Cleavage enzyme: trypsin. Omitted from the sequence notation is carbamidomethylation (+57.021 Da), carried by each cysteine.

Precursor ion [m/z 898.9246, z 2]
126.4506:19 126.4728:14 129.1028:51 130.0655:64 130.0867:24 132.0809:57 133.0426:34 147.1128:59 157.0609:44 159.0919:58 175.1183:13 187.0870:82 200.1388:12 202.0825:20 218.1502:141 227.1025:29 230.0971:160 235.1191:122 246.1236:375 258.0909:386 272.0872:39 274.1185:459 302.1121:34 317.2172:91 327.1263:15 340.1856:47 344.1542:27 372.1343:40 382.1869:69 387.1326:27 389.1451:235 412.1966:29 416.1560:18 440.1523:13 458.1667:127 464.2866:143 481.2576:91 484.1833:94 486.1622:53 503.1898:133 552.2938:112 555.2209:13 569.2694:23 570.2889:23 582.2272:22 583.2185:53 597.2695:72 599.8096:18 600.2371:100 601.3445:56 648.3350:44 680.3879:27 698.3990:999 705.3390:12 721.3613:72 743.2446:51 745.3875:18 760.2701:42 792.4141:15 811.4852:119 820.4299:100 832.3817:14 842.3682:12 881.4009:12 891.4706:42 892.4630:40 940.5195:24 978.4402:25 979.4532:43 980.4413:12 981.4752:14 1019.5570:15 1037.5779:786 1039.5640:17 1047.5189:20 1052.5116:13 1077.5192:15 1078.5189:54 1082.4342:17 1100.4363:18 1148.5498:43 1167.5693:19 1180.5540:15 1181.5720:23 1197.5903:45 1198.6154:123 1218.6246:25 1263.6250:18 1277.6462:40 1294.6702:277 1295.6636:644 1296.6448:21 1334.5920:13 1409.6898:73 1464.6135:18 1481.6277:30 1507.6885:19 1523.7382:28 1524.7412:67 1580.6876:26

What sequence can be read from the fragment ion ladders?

The 2+ precursor at m/z 898.9246 corresponds to a neutral mass of 1795.835 Da.

y ladder, starting at 19.018 for water plus a proton, read from the C-terminus:
y1 147.1128: +128.0950 = K
y2 218.1502: +71.0374 = A
y3 317.2172: +99.0670 = V
y4 464.2866: +147.0694 = F
y5 601.3445: +137.0579 = H
y6 698.3990: +97.0545 = P
y7 811.4852: +113.0862 = L/I
y8 940.5195: +129.0343 = E
y9 1037.5779: +97.0584 = P
y11 1294.6702: +257.0923 = tentatively C(+57.02) + P, or E + Q, order unknown
y13 1523.7382: +229.0680 = tentatively D + N, order unknown
Subtracting the last y ion from MH+: 273.10 = tentatively C(+57.02) + L/I, or S + W, order unknown

Start at 1.007 (a proton) and follow the b series from the N-terminus:
b2 274.1185: +273.1112 = tentatively C(+57.02) + L/I, or S + W, order unknown
b3 389.1451: +115.0266 = D
b4 503.1898: +114.0447 = N
b5 600.2371: +97.0473 = P
b6 760.2701: +160.0330 = C(+57.02)

The steps fix <gap 273.1112>DNPCPELPHFVAK, where a mass stands for residues that they leave open. L stands for leucine or isoleucine, which have the same mass.

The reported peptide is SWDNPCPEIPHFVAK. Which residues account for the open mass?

SW accounts for the 273.1112 gap (calc. 273.111).
Total: 1795.835 Da calculated, 1795.835 Da from the precursor.

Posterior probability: 99%
Peak labels: y1 +K 147.1128; y2 +A 218.1502; y3 +V 317.2172; y4 +F 464.2866; y5 +H 601.3445; y6 +P 698.3990; y7 +I 811.4852; y8 +E 940.5195; y9 +P 1037.5779; y11 +PC 1294.6702; y13 +DN 1523.7382; b2 +SW 274.1185; b3 +D 389.1451; b4 +N 503.1898; b5 +P 600.2371; b6 +C 760.2701; y1-H2O 129.1028; y1-NH3 130.0867; y2-H2O 200.1388; y9-H2O 1019.5570; y11-NH3 1277.6462; b4-NH3 486.1622; b5-H2O 582.2272; b5-NH3 583.2185; b6-NH3 743.2446; b9-NH3 1082.4342; a2 246.1236; int PE 227.1025; int PC-CO 230.0971; int PH 235.1191; int PC 258.0909; int WD 302.1121; int PEI 340.1856; int NPC 372.1343; int PHF 382.1869; int CPE 387.1326; int WDN 416.1560; int PHFV 481.2576; int PCPE 484.1833; int PHFVA 552.2938; int PCPEI 597.2695; int PEIPHF 721.3613; immonium C(cam) 133.0426; immonium W 159.0919